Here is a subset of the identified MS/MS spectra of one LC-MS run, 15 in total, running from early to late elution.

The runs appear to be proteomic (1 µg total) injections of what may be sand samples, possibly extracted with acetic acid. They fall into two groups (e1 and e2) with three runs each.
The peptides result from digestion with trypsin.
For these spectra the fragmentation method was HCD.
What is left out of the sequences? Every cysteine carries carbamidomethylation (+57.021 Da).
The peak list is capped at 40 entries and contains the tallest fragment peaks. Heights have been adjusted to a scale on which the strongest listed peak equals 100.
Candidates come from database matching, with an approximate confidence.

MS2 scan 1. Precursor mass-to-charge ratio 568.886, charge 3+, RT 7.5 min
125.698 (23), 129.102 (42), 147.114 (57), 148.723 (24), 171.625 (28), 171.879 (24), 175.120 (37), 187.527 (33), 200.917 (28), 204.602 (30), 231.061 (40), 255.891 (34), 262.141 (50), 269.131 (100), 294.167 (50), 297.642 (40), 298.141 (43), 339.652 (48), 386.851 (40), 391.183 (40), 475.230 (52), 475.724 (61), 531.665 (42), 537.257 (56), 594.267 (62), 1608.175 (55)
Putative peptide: RHENGEDDDDMEDK
Certainty: 90%
Lower-ranked matches: -
Mods: none
Order not fixed by the main ion series: R1-H2, E3-N4, E6-M11
Peak labels:
m/z 269.131: b4++
m/z 594.267: b5
m/z 147.114: y1
m/z 537.257: b4
m/z 294.167: b2
m/z 262.141: y2
m/z 129.102: y1-H2O
m/z 297.642: b5++
m/z 391.183: y3
m/z 231.061: internal DD

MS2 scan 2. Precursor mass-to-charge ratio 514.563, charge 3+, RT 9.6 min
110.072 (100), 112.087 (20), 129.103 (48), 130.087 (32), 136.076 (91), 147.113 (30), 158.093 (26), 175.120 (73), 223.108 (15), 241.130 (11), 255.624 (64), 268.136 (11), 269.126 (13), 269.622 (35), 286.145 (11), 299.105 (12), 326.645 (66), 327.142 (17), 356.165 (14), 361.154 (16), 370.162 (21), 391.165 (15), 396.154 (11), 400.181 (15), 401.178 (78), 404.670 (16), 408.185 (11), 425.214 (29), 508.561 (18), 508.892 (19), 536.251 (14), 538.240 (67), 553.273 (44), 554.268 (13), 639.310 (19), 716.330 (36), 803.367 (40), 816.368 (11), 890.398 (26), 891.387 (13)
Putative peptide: REDHNSSYQSYR
Certainty: 99%
Lower-ranked matches: -
Mods: none
Order not fixed by the main ion series: R1-D3, S10-Y11
Peak labels:
m/z 110.072: immonium H
m/z 136.076: immonium Y
m/z 401.178: b3
m/z 175.120: y1
m/z 538.240: b4
m/z 326.645: b5++
m/z 553.273: y4
m/z 803.367: y6
m/z 716.330: y5
m/z 269.622: b4++
m/z 425.214: y3
m/z 890.398: y7
m/z 158.093: y1-NH3
m/z 370.162: b6++
m/z 112.087: immonium R-NH3
m/z 508.892: p-NH3+++
m/z 508.561: p-H2O+++
m/z 404.670: b7-H2O++
m/z 361.154: b6-H2O++
m/z 536.251: y4-NH3
m/z 269.126: b2-NH3
m/z 268.136: b2-H2O
m/z 408.185: y3-NH3

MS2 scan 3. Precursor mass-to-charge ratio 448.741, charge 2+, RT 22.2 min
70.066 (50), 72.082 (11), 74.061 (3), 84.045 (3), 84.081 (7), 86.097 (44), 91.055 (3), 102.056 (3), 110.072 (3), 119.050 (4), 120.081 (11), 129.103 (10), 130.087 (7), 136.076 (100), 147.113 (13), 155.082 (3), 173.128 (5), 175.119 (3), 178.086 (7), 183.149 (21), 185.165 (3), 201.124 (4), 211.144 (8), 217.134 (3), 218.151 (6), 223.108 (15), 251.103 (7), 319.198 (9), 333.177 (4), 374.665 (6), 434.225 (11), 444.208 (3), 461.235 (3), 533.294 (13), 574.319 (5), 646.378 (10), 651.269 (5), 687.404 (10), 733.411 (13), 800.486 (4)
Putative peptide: YSIVDTAK
Certainty: 99%
Lower-ranked matches: -
Mods: none
Order not fixed by the main ion series: none
Peak labels:
m/z 136.076: immonium Y
m/z 86.097: immonium L/I
m/z 223.108: a2
m/z 533.294: y5
m/z 147.113: y1
m/z 733.411: y7
m/z 72.082: immonium V
m/z 434.225: y4
m/z 129.103: y1-H2O
m/z 646.378: y6
m/z 319.198: y3
m/z 251.103: b2
m/z 130.087: y1-NH3
m/z 84.081: immonium K-NH3
m/z 218.151: y2
m/z 201.124: y2-NH3
m/z 74.061: immonium T

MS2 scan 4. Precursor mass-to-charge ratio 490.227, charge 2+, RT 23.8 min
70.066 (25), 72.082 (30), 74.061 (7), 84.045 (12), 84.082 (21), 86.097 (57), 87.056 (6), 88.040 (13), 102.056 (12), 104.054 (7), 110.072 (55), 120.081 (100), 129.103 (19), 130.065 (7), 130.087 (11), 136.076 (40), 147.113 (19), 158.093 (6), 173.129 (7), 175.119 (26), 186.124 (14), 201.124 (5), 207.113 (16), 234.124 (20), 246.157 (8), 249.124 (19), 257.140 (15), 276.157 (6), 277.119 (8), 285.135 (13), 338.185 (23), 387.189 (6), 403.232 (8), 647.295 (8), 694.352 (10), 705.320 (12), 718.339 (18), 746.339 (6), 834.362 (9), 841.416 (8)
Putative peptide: NFAEDVER
Certainty: 98%
Lower-ranked matches: -
Mods: none
Order not fixed by the main ion series: N1-F2, E4-D5, V6-E7
Peak labels:
m/z 120.081: immonium F
m/z 72.082: immonium V
m/z 175.119: y1
m/z 234.124: a2
m/z 718.339: y6
m/z 88.040: immonium D
m/z 84.045: immonium E-H2O
m/z 102.056: immonium E
m/z 403.232: y3
m/z 647.295: y5
m/z 87.056: a1
m/z 158.093: y1-NH3

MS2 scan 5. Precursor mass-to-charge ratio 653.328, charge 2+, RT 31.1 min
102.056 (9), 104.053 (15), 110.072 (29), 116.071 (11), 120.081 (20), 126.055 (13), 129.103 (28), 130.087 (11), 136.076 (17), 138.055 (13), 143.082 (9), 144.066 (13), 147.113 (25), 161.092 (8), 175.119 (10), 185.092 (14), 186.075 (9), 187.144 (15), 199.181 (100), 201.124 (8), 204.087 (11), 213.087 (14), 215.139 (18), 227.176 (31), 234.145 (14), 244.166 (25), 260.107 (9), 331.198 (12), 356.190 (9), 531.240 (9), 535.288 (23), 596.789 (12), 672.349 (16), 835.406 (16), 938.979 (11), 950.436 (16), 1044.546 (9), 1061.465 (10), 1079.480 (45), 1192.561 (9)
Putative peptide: IIEDYHGFSPK
Certainty: 99%
Lower-ranked matches: -
Mods: none
Order not fixed by the main ion series: G7-F8
Peak labels:
m/z 199.181: a2
m/z 1079.480: y9
m/z 227.176: b2
m/z 110.072: immonium H
m/z 129.103: y1-H2O
m/z 147.113: y1
m/z 244.166: y2
m/z 535.288: y5
m/z 120.081: immonium F
m/z 136.076: immonium Y
m/z 672.349: y6
m/z 835.406: y7
m/z 950.436: y8
m/z 185.092: internal SP
m/z 596.789: y10++
m/z 331.198: y3
m/z 130.087: y1-NH3
m/z 1061.465: y9-H2O
m/z 1192.561: y10
m/z 102.056: immonium E
m/z 531.240: y9-H2O++

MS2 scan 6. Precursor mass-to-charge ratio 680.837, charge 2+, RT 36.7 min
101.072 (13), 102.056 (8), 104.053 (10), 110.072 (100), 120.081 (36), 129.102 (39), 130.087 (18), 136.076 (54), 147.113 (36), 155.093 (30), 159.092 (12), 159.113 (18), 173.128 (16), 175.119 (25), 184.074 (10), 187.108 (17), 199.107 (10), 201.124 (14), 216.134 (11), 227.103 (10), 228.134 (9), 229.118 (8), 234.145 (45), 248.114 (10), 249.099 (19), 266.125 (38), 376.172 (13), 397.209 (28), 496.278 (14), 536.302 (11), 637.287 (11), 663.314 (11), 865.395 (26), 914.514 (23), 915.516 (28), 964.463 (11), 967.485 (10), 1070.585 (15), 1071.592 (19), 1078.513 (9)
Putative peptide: HQQGWLDVYSK
Certainty: 99%
Lower-ranked matches: -
Mods: none
Order not fixed by the main ion series: H1-Q2, G4-W5, L6-D7
Peak labels:
m/z 110.072: immonium H
m/z 136.076: immonium Y
m/z 234.145: y2
m/z 129.102: y1-H2O
m/z 266.125: b2
m/z 147.113: y1
m/z 397.209: y3
m/z 865.395: b7
m/z 249.099: b2-NH3
m/z 130.087: y1-NH3
m/z 201.124: internal LD-CO
m/z 496.278: y4
m/z 101.072: immonium Q
m/z 376.172: b3-H2O
m/z 159.092: immonium W
m/z 964.463: b8
m/z 216.134: y2-H2O
m/z 637.287: b5
m/z 967.485: y8
m/z 248.114: b2-H2O
m/z 1078.513: y9-NH3
m/z 229.118: internal LD

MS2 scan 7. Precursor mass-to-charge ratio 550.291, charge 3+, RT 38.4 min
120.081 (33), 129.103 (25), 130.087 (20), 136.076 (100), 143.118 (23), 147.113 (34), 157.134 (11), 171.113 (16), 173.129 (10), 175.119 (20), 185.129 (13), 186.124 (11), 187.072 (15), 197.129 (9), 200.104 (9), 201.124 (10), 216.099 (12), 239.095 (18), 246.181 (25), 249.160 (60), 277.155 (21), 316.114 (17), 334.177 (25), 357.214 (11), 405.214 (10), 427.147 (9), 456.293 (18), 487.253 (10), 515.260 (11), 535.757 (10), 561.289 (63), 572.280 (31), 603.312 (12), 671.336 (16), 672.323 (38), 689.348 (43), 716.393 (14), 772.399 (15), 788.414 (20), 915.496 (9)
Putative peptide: LYGIAGATNVQGEEVK
Certainty: 90%
Lower-ranked matches: -
Mods: none
Order not fixed by the main ion series: L1-Y2, I4-N9, G12-E14
Peak labels:
m/z 136.076: immonium Y
m/z 561.289: y5
m/z 249.160: a2
m/z 689.348: y6
m/z 672.323: y6-NH3
m/z 147.113: y1
m/z 334.177: b3
m/z 129.103: y1-H2O
m/z 246.181: y2
m/z 143.118: internal GI-CO
m/z 277.155: b2
m/z 130.087: y1-NH3
m/z 788.414: y7
m/z 316.114: internal GEE
m/z 671.336: y6-H2O
m/z 171.113: internal GI
m/z 187.072: internal GE
m/z 185.129: internal IA
m/z 216.099: internal TN
m/z 157.134: internal IA-CO
m/z 357.214: y3-H2O
m/z 405.214: internal YGIA
m/z 200.104: internal AGA

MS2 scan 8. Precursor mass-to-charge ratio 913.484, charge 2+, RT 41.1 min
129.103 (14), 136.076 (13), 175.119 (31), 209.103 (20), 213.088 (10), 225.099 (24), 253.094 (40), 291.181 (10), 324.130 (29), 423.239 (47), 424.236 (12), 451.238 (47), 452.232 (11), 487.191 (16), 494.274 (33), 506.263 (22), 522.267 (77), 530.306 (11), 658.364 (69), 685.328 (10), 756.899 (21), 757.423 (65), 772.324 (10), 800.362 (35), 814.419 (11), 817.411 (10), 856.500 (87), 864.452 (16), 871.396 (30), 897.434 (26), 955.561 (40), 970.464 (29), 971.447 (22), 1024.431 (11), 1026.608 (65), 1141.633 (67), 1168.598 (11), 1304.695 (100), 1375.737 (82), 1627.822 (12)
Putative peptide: VVDHAYDAVVVGAGGAGLR
Certainty: 99%
Lower-ranked matches: -
Mods: none
Order not fixed by the main ion series: G12-A13, G14-L18
Peak labels:
m/z 1304.695: y14
m/z 856.500: y10
m/z 1375.737: y15
m/z 522.267: b5
m/z 658.364: y8
m/z 1141.633: y13
m/z 1026.608: y12
m/z 253.094: internal DH
m/z 955.561: y11
m/z 800.362: b7
m/z 494.274: a5
m/z 175.119: y1
m/z 871.396: b8
m/z 324.130: internal DHA
m/z 970.464: b9
m/z 225.099: internal DH-CO
m/z 756.899: y16++
m/z 209.103: internal HA
m/z 487.191: internal DHAY
m/z 136.076: immonium Y
m/z 1627.822: y17
m/z 814.419: y17++
m/z 1168.598: b11
m/z 530.306: y6
m/z 685.328: b6

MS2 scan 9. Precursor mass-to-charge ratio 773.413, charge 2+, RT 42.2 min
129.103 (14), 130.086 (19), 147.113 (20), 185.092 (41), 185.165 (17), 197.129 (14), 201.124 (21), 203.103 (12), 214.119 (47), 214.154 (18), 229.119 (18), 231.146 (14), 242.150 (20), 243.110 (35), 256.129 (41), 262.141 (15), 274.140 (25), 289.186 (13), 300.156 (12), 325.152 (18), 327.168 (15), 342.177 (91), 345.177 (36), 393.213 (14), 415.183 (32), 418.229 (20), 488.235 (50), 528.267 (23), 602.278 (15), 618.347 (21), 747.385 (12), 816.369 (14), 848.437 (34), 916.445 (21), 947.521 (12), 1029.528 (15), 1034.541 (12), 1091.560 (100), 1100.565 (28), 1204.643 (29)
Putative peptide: VNQIGSVTESIEAAK
Certainty: 99%
Lower-ranked matches: -
Mods: none
Order not fixed by the main ion series: V1-N2, S6-V7, S10-I11
Peak labels:
m/z 1091.560: y11
m/z 342.177: b3
m/z 214.119: b2
m/z 243.110: internal NQ
m/z 848.437: y8
m/z 1204.643: y12
m/z 618.347: y6
m/z 201.124: y2-NH3
m/z 242.150: internal QI
m/z 418.229: y4
m/z 147.113: y1
m/z 130.086: y1-NH3
m/z 214.154: internal QI-CO
m/z 325.152: b3-NH3
m/z 129.103: y1-H2O
m/z 289.186: y3
m/z 1034.541: y10
m/z 747.385: y7
Apparently also in the isolation window: TTAAVALVDVNPEDK/2 at m/z 771.91, with b2 203.103, y2 262.141, b3 274.140, b4 345.177, y4 488.235, y5 602.278, y7 816.369

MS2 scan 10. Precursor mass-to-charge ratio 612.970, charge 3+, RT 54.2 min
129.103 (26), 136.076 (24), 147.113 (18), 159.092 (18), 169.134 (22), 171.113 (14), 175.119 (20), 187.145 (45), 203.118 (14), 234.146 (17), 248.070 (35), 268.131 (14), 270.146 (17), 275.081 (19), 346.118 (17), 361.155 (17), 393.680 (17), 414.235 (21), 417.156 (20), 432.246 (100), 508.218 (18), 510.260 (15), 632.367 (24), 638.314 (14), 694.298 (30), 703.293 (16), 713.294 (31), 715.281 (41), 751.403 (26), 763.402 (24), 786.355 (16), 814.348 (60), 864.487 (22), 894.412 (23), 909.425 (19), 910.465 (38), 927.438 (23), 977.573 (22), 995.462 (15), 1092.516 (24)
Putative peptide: GFDHSGNVIFMSIPTSK
Certainty: 99%
Lower-ranked matches: -
Mods: none
Order not fixed by the main ion series: G1-N7, S12-I13, P14-T15
Peak labels:
m/z 432.246: y4
m/z 814.348: b8
m/z 715.281: b7
m/z 910.465: y8
m/z 129.103: y1-H2O
m/z 763.402: y7
m/z 632.367: y6
m/z 927.438: b9
m/z 414.235: y4-H2O
m/z 909.425: b9-H2O
m/z 147.113: y1
m/z 234.146: y2
m/z 786.355: a8

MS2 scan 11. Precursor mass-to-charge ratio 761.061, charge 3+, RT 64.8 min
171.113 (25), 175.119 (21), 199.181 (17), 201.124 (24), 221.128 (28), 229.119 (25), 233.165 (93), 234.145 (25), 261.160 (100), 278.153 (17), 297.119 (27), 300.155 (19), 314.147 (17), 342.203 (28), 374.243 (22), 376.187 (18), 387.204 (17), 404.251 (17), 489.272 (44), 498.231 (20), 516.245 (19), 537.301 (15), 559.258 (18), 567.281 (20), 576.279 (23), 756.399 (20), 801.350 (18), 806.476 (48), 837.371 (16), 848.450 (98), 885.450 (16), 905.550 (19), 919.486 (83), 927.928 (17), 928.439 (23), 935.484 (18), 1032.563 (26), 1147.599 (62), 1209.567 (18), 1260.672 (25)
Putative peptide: QGQYVPM[Oxidation]GIEEQVGVIYAGVK
Certainty: 90%
Lower-ranked matches: -
Mods: oxidation on M7
Order not fixed by the main ion series: Q1-Q3, Y4-V5, P6-Q12, G14-I16, A18-K21
Peak labels:
m/z 806.476: y8
m/z 297.119: b3-NH3
m/z 576.279: b5
m/z 374.243: y4
m/z 905.550: y9
m/z 559.258: b5-NH3
m/z 314.147: b3
m/z 537.301: y5

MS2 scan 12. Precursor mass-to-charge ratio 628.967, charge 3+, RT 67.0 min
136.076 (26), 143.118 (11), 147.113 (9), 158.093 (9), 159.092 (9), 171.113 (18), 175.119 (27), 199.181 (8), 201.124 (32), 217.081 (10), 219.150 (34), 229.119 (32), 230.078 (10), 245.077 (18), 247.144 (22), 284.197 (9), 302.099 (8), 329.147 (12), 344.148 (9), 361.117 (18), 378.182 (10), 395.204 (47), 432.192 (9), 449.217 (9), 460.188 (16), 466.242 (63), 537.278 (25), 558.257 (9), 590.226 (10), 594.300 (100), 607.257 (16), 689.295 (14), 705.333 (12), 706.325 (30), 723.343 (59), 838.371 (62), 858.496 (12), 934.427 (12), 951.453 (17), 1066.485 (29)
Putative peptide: FVMDNVLDLDEGAAGYR
Certainty: 99%
Lower-ranked matches: -
Mods: none
Order not fixed by the main ion series: F1-V2, D4-N5, G15-Y16
Peak labels:
m/z 594.300: y6
m/z 466.242: y4
m/z 838.371: y8
m/z 723.343: y7
m/z 395.204: y3
m/z 219.150: a2
m/z 229.119: internal LD
m/z 201.124: internal LD-CO
m/z 706.325: b6
m/z 1066.485: y10
m/z 175.119: y1
m/z 136.076: immonium Y
m/z 537.278: y5
m/z 247.144: b2
m/z 245.077: internal DE
m/z 361.117: internal MDN
m/z 951.453: y9
m/z 460.188: internal VMDN
m/z 607.257: b5
m/z 689.295: b6-NH3
m/z 934.427: b8
m/z 705.333: y7-H2O
m/z 329.147: internal DNV
m/z 230.078: internal DN
m/z 590.226: b5-NH3
m/z 217.081: internal DE-CO
m/z 378.182: b3
m/z 449.217: y4-NH3
m/z 158.093: y1-NH3
m/z 344.148: internal DLD
m/z 302.099: internal DEG

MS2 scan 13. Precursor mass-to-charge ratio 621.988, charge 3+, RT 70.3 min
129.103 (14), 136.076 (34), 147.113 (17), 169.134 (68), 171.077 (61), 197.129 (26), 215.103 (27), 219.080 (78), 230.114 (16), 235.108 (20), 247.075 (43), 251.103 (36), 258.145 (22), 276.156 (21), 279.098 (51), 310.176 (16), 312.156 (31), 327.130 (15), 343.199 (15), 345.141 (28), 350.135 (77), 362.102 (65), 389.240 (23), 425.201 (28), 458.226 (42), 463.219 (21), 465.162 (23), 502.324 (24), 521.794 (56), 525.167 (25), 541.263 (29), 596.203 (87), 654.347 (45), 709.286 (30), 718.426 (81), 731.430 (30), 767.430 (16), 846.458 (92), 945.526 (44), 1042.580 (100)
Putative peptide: DMDYAILPVDTQLIEK
Certainty: 99%
Lower-ranked matches: -
Mods: none
Order not fixed by the main ion series: D1-M2, T11-Q12
Peak labels:
m/z 1042.580: y9
m/z 846.458: y7
m/z 596.203: b5
m/z 219.080: a2
m/z 350.135: internal DYA
m/z 169.134: internal PV-CO
m/z 362.102: b3
m/z 521.794: y9++
m/z 279.098: internal DY
m/z 654.347: internal PVDTQL
m/z 945.526: y8
m/z 247.075: b2
m/z 458.226: internal DTQL
m/z 251.103: internal DY-CO
m/z 136.076: immonium Y
m/z 312.156: internal PVD
m/z 731.430: y6
m/z 709.286: b6
m/z 541.263: internal PVDTQ
m/z 345.141: internal DTQ
m/z 215.103: internal VD
m/z 197.129: internal PV
m/z 525.167: b4
m/z 502.324: y4
m/z 389.240: y3
m/z 258.145: y2-H2O
m/z 463.219: internal DYAI
m/z 276.156: y2
m/z 235.108: internal YA
m/z 147.113: y1
m/z 230.114: internal TQ
m/z 343.199: internal TQL
m/z 327.130: internal DTQ-H2O
m/z 129.103: y1-H2O

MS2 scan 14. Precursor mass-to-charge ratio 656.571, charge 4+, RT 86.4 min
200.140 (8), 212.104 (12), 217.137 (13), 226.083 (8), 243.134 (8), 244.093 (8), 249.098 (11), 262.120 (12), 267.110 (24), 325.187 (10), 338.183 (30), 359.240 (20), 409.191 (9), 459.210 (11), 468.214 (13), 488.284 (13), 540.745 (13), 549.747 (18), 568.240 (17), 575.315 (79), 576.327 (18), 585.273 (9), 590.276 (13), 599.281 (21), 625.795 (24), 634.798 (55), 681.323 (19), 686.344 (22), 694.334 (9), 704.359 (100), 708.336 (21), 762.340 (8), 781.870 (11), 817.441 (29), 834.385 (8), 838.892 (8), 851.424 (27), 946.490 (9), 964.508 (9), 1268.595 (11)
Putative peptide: EHTTDITHYVAFFNELESELAR with an M+1 precursor
Certainty: 90%
Lower-ranked matches: -
Mods: none
Order not fixed by the main ion series: E1-H2, T3-H8, L20-R22
Peak labels:
m/z 704.359: y6
m/z 575.315: y5
m/z 634.798: b11++
m/z 817.441: y7
m/z 625.795: b11-H2O++
m/z 267.110: b2
m/z 686.344: y6-H2O
m/z 708.336: b12++
m/z 599.281: b10++
m/z 359.240: y3
m/z 549.747: b9++
m/z 488.284: y4
m/z 540.745: b9-H2O++
m/z 590.276: b10-H2O++
m/z 468.214: b8++
m/z 262.120: internal FN
m/z 781.870: b13++
m/z 1268.595: b11
m/z 459.210: b8-H2O++
m/z 249.098: b2-H2O
m/z 946.490: y8
m/z 226.083: internal NE-H2O
m/z 244.093: internal NE
m/z 838.892: b14++
m/z 243.134: internal EL

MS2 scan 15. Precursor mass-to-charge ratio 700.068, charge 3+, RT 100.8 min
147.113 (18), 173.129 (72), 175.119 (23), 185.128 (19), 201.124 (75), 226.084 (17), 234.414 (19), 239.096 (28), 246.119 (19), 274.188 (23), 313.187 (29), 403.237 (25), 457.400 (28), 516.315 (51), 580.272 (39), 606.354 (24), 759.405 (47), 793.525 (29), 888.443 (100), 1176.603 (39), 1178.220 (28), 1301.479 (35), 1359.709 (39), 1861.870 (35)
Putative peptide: SIILALQALSSLEQDIEVR
Certainty: 90%
Lower-ranked matches: -
Mods: none
Order not fixed by the main ion series: S1-I2, I3-Q7, A8-L12, Q14-D15, I16-E17
Peak labels:
m/z 888.443: y7
m/z 201.124: b2
m/z 173.129: a2
m/z 516.315: y4
m/z 759.405: y6
m/z 1359.709: y12
m/z 313.187: internal ALQ
m/z 274.188: y2
m/z 175.119: y1
m/z 185.128: internal LA